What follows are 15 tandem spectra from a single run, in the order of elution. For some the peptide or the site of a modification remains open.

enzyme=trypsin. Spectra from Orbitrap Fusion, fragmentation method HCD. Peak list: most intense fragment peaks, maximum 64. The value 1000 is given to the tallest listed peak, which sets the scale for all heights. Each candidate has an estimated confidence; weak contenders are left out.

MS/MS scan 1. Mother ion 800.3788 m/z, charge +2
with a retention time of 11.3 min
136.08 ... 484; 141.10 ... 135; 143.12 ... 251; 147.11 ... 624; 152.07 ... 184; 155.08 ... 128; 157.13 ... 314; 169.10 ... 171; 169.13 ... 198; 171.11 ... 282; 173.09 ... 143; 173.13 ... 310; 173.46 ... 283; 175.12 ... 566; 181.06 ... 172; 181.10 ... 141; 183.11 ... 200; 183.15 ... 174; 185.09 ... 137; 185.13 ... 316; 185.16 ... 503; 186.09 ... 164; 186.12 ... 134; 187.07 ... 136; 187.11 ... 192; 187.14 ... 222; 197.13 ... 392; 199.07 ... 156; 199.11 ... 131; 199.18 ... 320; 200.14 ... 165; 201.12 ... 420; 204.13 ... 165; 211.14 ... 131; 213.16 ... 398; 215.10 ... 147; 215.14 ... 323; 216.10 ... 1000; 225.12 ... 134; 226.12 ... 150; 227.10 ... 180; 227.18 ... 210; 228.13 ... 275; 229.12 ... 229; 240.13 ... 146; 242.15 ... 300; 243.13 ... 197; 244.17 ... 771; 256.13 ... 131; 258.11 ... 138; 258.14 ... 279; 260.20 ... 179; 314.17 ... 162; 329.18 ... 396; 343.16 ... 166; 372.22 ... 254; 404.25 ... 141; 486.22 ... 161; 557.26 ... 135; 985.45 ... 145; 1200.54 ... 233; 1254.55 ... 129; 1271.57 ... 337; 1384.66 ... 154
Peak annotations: y1 147.11; y3 404.25; y8 985.45; y10 1200.54; y11 1271.57; y12 1384.66; b2 216.10; b3 329.18; y2-H2O 258.14; y11-NH3 1254.55; b2-NH3 199.07; immonium Y 136.08
Peptide: SQIANTTSDYDKEK
Confidence: probable, 90%
Chemical formula: C66H106N18O28
Intensity explained: 25%

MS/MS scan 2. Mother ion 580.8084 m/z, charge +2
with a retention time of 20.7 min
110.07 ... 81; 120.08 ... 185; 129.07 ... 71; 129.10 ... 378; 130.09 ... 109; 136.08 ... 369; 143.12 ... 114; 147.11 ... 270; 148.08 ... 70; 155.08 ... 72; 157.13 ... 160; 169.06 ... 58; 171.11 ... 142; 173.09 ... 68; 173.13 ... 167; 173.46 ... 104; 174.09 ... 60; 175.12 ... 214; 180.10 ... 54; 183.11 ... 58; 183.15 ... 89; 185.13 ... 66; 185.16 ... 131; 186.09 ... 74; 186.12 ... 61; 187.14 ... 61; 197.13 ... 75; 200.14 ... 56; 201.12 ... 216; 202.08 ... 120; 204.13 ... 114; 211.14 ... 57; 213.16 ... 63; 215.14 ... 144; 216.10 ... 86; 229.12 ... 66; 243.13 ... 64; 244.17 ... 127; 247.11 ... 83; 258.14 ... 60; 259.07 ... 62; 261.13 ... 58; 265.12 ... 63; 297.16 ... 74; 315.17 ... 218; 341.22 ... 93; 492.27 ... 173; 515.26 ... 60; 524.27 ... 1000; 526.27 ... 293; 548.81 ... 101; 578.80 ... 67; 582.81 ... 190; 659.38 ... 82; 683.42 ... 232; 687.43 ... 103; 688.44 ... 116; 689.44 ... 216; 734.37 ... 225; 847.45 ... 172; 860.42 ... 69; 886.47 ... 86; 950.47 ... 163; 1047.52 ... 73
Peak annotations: y1 175.12; y6 659.38; y9 950.47; y10 1047.52; y10(2+) 524.27; b2 211.14; y9-CH4SO 886.47; y10-CH4SO(2+) 492.27; y10-H2O(2+) 515.26; a2 183.15; precursor-CH4SO(2+) 548.81; int GSI 258.14; int IIN 341.22
Peptide: IPGSM(ox)GSIINR
Confidence: probable, 90%
Chemical formula: C48H85N15O16S
Intensity explained: 26%

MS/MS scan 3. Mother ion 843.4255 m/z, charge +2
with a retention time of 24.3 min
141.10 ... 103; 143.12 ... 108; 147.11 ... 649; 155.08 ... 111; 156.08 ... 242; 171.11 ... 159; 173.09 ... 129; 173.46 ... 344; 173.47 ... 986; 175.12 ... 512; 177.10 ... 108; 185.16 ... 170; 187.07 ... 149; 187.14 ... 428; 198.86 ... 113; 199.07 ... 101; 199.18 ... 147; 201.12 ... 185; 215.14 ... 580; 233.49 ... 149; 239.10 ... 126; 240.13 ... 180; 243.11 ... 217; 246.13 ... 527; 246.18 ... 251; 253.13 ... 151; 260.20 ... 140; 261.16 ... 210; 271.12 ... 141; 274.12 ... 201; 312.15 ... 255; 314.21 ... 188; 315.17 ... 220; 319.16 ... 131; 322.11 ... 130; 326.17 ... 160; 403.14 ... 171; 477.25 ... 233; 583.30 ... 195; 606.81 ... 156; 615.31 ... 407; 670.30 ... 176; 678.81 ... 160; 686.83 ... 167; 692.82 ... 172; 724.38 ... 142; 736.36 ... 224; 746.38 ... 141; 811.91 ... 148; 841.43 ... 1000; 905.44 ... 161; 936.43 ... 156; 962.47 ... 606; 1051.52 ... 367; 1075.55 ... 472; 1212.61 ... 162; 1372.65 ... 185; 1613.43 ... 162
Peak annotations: y1 147.11; y2 246.18; y4 477.25; y9 905.44; y10 962.47; y11 1075.55; y12 1212.61; y12(2+) 606.81; y13 1372.65; y13(2+) 686.83; y14(2+) 736.36; b2 215.14; b3 314.21; b6 724.38; a2 187.14; int NGA 243.11; int GASV 315.17
Peptide: TIVC(cam)HLGNGASVC(cam)AVK
Confidence: secure, 99%
Chemical formula: C70H120N22O22S2
Intensity explained: 35%

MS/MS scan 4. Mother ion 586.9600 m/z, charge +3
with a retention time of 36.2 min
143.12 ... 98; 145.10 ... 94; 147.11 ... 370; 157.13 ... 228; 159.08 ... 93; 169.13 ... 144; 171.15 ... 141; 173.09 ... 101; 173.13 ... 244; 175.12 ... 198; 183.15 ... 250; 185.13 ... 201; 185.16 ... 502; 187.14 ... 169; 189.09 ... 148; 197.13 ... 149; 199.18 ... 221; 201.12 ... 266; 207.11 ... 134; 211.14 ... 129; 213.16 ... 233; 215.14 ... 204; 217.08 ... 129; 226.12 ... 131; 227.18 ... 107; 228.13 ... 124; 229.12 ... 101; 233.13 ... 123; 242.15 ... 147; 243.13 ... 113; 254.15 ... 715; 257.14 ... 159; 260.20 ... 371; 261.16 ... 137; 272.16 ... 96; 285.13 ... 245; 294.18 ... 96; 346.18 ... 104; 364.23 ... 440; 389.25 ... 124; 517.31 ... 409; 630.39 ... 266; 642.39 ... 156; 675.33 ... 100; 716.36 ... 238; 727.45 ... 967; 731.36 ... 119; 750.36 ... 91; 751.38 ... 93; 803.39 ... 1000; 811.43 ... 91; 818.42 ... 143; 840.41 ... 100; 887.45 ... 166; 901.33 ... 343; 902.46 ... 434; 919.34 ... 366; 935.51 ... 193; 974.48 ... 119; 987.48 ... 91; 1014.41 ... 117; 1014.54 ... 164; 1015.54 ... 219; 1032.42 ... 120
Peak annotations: y1 175.12; y3 389.25; y4 517.31; y5 630.39; y6 727.45; y6(2+) 364.23; b2 217.08; b8 919.34; b9 1032.42; b8-H2O 901.33; b9-H2O 1014.41; a2 189.09; int GTI-H2O 254.15; int GTI 272.16
Peptide: SEEYHDGTIPLQTLR
Confidence: secure, 99%
Chemical formula: C76H119N21O27
Intensity explained: 32%

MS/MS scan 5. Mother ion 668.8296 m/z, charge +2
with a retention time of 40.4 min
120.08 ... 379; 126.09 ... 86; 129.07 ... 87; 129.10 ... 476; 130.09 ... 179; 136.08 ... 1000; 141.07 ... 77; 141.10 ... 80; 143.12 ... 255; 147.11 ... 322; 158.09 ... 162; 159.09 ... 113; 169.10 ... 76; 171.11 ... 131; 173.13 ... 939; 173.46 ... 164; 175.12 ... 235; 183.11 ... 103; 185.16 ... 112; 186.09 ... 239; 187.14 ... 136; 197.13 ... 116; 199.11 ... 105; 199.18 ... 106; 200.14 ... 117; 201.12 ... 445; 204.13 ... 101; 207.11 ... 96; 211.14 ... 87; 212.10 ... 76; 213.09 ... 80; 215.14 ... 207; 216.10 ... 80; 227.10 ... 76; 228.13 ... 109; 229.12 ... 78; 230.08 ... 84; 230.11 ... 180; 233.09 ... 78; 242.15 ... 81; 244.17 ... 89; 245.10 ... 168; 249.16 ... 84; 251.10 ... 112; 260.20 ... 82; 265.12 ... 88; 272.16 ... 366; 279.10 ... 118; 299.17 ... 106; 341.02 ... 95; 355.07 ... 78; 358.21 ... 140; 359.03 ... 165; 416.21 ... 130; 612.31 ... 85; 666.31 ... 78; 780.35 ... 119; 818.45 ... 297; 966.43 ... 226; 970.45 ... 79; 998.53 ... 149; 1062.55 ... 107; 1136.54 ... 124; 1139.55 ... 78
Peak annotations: y1 147.11; y4 416.21; y6 666.31; y7 780.35; y8 966.43; y10 1136.54; b2 201.12; b3 272.16; y1-H2O 129.10; y1-NH3 130.09; b2-H2O 183.11; a2 173.13; a3 244.17; immonium Y 136.08; immonium W 159.09
Peptide: SIAVWNSYGPDK
Confidence: secure, 99%
Chemical formula: C61H89N15O19
Intensity explained: 44%

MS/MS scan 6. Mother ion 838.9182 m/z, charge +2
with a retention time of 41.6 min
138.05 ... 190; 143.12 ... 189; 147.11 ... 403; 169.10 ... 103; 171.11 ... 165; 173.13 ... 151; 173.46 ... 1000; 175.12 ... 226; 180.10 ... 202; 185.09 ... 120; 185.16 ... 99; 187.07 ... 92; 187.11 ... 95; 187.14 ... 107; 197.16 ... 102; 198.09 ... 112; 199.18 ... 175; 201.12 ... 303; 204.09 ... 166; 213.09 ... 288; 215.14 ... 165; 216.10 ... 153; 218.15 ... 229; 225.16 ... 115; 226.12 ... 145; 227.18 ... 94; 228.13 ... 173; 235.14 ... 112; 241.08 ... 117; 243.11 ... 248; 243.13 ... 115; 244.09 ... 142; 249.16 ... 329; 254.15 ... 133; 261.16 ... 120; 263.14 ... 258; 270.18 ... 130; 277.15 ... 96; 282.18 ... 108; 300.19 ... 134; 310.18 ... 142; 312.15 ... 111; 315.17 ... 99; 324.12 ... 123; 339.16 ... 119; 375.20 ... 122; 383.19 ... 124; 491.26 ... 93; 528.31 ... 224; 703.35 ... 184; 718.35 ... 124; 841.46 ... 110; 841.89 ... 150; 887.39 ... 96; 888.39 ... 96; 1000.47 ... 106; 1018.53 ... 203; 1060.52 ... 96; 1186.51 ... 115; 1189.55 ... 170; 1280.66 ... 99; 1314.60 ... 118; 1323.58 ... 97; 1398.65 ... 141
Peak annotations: y1 147.11; y2 218.15; y4 491.26; y6 703.35; y9 1060.52; y10 1189.55; b2 171.11; y2-NH3 201.12; a2 143.12
Peptide: GIFAVEDNKPDC(cam)IAK
Confidence: secure, 99%
Chemical formula: C73H117N19O24S
Intensity explained: 18%

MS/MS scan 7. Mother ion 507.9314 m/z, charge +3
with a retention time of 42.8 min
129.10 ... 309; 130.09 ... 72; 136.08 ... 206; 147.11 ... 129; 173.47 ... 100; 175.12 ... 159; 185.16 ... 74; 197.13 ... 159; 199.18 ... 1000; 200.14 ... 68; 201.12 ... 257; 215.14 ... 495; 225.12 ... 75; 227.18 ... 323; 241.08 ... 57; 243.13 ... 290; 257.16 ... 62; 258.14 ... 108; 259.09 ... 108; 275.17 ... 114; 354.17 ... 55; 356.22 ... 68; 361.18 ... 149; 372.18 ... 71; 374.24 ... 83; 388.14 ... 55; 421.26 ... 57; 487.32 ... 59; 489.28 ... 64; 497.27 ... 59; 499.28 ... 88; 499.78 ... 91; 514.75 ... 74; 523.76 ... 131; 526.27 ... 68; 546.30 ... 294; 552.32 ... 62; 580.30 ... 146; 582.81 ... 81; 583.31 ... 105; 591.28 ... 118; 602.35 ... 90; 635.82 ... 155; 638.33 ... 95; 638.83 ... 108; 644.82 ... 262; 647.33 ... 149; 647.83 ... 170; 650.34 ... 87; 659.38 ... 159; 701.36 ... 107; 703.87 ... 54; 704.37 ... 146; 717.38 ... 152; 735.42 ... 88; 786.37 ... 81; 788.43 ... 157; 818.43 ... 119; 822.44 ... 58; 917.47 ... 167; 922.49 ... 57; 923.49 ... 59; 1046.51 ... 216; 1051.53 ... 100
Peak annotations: y1 147.11; y2 275.17; y3 374.24; y4 487.32; y5 602.35; y6 717.38; y7 818.43; b2 200.14; b5 591.28; b6 704.37; y1-H2O 129.10; y1-NH3 130.09; y2-H2O 257.16; y2-NH3 258.14
Peptide: AKFDELTDDLVQK
Confidence: probable, 90%
Chemical formula: C67H108N16O24
Intensity explained: 18%

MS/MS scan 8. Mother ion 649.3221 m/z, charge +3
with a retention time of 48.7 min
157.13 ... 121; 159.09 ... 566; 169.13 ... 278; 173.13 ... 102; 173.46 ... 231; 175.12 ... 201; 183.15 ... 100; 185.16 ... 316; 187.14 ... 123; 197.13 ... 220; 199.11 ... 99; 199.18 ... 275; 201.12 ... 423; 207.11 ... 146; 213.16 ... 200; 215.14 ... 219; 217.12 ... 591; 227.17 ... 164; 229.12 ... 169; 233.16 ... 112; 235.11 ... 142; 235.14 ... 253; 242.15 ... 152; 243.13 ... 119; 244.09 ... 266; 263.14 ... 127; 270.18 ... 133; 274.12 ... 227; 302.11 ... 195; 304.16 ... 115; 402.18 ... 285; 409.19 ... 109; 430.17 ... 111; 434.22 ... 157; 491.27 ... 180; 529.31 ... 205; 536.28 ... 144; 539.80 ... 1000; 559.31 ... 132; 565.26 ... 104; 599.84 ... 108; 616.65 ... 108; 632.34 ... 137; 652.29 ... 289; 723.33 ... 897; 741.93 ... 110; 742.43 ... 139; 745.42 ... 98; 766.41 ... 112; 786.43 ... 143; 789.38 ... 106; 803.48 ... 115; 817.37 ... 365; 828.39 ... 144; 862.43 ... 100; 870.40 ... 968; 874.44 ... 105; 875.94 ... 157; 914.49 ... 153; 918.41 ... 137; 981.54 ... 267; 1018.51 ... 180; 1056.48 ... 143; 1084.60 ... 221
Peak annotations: y1 175.12; y2 304.16; y7 817.37; y7(2+) 409.19; y8 918.41; b2 244.09; b7 766.41; b5-NH3 565.26
Peptide: ENQLPAIYVTPEATDER
Confidence: probable, 90%
Chemical formula: C84H132N22O31
Intensity explained: 10%

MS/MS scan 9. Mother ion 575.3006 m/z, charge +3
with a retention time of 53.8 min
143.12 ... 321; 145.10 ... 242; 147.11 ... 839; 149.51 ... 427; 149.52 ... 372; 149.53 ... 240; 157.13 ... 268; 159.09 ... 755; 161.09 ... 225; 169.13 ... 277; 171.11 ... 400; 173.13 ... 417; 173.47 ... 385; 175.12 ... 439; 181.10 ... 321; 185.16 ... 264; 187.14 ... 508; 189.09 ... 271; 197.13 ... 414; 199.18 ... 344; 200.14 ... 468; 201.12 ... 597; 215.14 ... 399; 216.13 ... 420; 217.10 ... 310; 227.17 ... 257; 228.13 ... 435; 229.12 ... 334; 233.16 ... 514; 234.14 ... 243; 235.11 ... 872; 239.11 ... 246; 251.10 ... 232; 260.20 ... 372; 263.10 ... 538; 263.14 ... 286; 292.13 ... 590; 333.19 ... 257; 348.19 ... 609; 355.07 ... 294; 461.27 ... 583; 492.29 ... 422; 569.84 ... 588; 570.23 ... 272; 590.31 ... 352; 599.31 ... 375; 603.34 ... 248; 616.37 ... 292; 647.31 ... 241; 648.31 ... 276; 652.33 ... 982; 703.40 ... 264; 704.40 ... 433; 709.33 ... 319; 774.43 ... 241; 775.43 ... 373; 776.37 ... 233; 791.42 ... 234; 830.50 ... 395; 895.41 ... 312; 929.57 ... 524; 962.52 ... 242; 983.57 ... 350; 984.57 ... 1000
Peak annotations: y1 147.11; y4 348.19; y5 461.27; y6 590.31; y7 703.40; y8 774.43; y10 984.57; b2 263.10; a2 235.11
Peptide: FDDFSKPLAIEIGSGK
Confidence: secure, 98%
Chemical formula: C79H122N18O25
Intensity explained: 21%

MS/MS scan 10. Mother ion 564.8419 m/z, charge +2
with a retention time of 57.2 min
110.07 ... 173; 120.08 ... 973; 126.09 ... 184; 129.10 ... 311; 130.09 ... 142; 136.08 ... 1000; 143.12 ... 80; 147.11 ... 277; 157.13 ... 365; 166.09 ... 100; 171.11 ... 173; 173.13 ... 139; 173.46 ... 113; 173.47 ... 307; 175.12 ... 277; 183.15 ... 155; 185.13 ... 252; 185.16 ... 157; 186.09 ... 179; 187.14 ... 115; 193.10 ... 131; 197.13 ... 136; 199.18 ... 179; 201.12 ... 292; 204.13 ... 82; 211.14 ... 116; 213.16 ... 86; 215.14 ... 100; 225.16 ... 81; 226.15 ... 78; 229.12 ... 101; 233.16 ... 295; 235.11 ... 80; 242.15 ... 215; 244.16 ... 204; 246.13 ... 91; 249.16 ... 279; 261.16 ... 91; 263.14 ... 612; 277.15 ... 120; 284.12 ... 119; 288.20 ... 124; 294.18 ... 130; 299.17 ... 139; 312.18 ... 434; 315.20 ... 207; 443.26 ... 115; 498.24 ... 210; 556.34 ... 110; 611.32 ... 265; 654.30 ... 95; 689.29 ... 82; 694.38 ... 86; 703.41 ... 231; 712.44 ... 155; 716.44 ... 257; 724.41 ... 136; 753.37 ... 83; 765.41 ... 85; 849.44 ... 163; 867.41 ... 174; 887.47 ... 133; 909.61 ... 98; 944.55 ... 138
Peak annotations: y1 147.11; y3 315.20; y5 443.26; y6 556.34; y7 703.41; y9 944.55; b2 185.13; y1-H2O 129.10; y1-NH3 130.09; y2-NH3 201.12; a2 157.13; int LGA 242.15; immonium F 120.08
Peptide: ALLQFLGAPAK
Confidence: secure, 98%
Chemical formula: C54H89N13O13
Intensity explained: 29%

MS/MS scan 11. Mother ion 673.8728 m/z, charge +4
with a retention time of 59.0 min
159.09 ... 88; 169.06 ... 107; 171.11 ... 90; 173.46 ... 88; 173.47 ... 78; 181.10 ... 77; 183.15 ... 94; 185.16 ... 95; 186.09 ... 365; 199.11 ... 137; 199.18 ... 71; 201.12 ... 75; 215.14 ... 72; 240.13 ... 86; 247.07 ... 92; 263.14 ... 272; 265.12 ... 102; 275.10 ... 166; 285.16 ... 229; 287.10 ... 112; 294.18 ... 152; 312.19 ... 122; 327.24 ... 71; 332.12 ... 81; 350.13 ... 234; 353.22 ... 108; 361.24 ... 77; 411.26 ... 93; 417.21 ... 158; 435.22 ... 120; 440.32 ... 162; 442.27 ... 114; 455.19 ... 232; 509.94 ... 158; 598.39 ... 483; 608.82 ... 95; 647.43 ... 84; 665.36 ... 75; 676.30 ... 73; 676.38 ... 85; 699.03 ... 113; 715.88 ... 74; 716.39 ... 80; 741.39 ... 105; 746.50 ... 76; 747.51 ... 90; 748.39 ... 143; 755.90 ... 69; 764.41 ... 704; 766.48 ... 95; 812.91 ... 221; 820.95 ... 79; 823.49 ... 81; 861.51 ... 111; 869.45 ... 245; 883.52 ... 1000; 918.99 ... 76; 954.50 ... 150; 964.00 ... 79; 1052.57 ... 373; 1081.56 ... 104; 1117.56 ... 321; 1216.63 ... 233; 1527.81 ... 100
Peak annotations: y3 361.24; y6 741.39; y8 954.50; y9 1117.56; y10 1216.63; y10(2+) 608.82; y11(2+) 665.36; y12(2+) 715.88; y13 1527.81; y13(2+) 764.41; y13(3+) 509.94; y14(2+) 820.95; y17(2+) 964.00; y19(3+) 699.03; b3 327.24; b4 440.32; b6 598.39; b8 766.48; b11 1052.57; y13-NH3(2+) 755.90; y15-H2O(2+) 869.45; int APA 240.13; int GND 287.10; int LPT-H2O 294.18; int LPT 312.19; int PTIV 411.26; int PAGND 455.19; y12(2+) isotope 716.39
Peptide: KVVISAPAGNDLPTIVYNVNHETLK
Confidence: secure, 99%
Chemical formula: C121H198N32O37
Intensity explained: 47%

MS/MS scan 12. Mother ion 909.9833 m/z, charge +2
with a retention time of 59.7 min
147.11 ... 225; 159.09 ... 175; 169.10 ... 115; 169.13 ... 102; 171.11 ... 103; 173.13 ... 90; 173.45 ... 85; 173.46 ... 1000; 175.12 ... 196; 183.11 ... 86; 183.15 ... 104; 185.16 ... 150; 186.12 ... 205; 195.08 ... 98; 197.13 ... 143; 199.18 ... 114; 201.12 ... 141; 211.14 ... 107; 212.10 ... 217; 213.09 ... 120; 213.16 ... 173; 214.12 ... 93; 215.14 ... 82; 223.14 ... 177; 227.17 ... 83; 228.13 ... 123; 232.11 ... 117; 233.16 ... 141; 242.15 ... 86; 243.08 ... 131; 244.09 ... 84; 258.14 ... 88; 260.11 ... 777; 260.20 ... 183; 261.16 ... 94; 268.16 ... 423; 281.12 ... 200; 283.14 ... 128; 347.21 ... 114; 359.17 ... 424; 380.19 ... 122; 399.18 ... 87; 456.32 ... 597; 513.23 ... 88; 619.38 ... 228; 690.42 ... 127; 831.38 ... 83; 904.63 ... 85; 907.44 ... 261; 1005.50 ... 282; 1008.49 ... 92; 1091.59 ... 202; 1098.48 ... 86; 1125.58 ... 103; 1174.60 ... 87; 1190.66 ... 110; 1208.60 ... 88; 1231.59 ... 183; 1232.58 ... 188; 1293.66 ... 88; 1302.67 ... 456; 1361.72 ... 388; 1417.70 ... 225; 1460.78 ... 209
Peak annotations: y1 147.11; y2 260.20; y4 456.32; y5 619.38; y6 690.42; y10 1091.59; y11 1190.66; y14 1361.72; y15 1460.78; b2 260.11; b3 359.17; a2 232.11; int VGG 214.12
Peptide: VC(cam)VVGGGVGC(cam)AIAYPVLK
Confidence: secure, 99%
Chemical formula: C81H135N21O22S2
Intensity explained: 31%

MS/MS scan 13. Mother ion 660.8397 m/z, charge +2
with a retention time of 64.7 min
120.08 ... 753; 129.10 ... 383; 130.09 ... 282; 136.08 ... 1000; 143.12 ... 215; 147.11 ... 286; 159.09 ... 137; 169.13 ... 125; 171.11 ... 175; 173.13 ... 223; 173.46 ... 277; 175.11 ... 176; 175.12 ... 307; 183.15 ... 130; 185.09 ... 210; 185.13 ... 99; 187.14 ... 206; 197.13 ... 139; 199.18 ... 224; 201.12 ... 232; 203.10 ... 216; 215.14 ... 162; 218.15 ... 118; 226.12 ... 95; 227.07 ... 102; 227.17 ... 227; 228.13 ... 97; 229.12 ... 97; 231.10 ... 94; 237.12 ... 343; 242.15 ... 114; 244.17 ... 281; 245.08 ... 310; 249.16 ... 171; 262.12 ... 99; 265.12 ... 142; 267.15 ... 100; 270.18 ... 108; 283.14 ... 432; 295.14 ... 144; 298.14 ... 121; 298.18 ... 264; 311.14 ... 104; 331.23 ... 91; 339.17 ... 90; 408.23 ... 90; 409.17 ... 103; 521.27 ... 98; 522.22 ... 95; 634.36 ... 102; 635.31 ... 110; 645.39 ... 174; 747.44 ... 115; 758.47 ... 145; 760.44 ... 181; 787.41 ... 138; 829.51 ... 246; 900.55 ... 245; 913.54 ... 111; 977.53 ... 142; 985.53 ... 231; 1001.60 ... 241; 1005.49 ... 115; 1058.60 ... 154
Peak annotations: y1 147.11; y4 521.27; y5 634.36; y6 747.44; y8 977.53; b2 245.08; y1-H2O 129.10; y1-NH3 130.09; y9-H2O 1058.60; b2-H2O 227.07
Peptide: EDVTEIIM(ox)NIK
Confidence: uncertain, 45%
Not ruled out: EDVTEIIM(ox)NLK, uncertain, 45%

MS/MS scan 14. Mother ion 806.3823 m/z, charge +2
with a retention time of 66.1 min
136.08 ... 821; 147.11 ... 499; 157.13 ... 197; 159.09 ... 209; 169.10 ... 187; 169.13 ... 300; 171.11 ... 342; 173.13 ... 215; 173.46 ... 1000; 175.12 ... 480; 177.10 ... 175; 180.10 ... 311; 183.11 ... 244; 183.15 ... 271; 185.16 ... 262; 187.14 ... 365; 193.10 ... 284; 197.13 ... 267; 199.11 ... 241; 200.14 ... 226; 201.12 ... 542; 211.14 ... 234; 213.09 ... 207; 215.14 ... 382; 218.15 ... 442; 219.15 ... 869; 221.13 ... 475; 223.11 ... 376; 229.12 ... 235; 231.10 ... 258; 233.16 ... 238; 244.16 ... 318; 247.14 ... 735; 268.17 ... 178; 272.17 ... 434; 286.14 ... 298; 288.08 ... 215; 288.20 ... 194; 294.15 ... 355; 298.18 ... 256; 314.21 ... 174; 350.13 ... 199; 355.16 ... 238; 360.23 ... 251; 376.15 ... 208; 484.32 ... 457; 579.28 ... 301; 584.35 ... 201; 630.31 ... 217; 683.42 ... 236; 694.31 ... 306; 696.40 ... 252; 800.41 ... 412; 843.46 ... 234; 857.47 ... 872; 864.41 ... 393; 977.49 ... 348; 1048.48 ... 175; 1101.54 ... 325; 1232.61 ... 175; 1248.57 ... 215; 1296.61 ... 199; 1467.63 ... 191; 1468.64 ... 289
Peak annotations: y1 147.11; y2 294.15; y5 579.28; y6 694.31; y8 864.41; y9 977.49; y12 1296.61; y6-CH4SO 630.31; y8-CH4SO 800.41; y12-CH4SO 1232.61; b4-H2O 355.16
Peptide: SDIGDFLGIDGEVM(ox)K
Confidence: probable, 85%
Chemical formula: C69H110N16O26S
Intensity explained: 16%

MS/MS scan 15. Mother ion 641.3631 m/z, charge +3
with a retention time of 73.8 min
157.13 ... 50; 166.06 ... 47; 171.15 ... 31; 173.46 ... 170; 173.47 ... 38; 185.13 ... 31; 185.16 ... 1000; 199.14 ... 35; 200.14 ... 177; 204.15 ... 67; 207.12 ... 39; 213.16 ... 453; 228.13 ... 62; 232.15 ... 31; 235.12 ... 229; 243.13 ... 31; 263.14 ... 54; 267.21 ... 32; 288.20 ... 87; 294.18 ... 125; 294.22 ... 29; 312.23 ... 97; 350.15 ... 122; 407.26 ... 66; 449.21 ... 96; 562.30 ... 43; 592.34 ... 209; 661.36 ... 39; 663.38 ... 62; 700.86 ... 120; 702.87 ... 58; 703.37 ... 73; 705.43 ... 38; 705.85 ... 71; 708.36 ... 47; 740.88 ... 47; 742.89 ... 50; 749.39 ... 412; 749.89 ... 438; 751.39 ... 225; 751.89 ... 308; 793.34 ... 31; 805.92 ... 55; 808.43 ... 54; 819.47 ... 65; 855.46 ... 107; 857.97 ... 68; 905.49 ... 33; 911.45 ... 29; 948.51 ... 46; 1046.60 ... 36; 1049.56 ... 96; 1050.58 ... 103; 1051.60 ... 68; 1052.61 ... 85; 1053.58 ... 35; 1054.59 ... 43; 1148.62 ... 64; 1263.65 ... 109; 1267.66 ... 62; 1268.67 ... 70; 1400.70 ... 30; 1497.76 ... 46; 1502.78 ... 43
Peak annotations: y2 294.18; y3 407.26; y5 592.34; y6 705.43; y7 819.47; y8 948.51; y9 1049.56; y10 1148.62; y11 1263.65; y12 1400.70; y12(2+) 700.86; y13 1497.76; y13(2+) 749.39; y14(2+) 805.92; y15(2+) 855.46; b2 213.16; b3 312.23; y13-NH3(2+) 740.88; a2 185.16; int VV-CO 171.15; int VV 199.14; int NI-CO 200.14; int PH-CO 207.12; int NI 228.13; int PH 235.12; int PHD 350.15; int PHDV 449.21; y13(2+) isotope 749.89
Peptide: LVVLPHDVTENIGQLFK
Confidence: favoured, 65%
Not ruled out: LVVLPHDVTENLGQLFK, outside chance, 35%